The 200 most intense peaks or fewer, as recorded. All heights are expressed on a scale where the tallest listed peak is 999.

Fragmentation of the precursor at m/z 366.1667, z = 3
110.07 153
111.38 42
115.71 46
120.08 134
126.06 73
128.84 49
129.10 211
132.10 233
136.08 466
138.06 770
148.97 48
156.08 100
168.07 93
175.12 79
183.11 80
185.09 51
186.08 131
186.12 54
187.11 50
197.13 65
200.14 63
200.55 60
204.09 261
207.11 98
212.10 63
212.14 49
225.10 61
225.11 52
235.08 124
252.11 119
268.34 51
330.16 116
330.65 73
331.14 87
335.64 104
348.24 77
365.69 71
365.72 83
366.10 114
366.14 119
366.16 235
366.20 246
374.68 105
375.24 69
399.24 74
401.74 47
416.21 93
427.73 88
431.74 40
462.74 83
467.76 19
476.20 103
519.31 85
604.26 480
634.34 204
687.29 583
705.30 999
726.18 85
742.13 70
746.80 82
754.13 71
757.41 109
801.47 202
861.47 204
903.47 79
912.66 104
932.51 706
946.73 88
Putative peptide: NHSHQTMEL
Conf.: 99%
PTMs: none
Chemical formula: C44H69N15O16S
Calculated monoisotopic mass: 1095.4767 Da
Intensity explained: 28%
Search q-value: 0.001
From protein: E3 ubiquitin-protein ligase RNF19A (RNF19A, Q9NV58)
Location: 822-830
Neutral mass: 1095.478 Da
Residues the ladder does not order: N1-H2, S3-H4, M7-E8
Fragment ions: immonium H = 110.07, y1 = 132.10, b2-NH3 = 235.08, b2 = 252.11, b4 = 476.20, b5 = 604.26, b6-H2O = 687.29, b6 = 705.30

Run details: The sample was prepared from Homo sapiens. Protease: none. These spectra were measured on Orbitrap Ascend.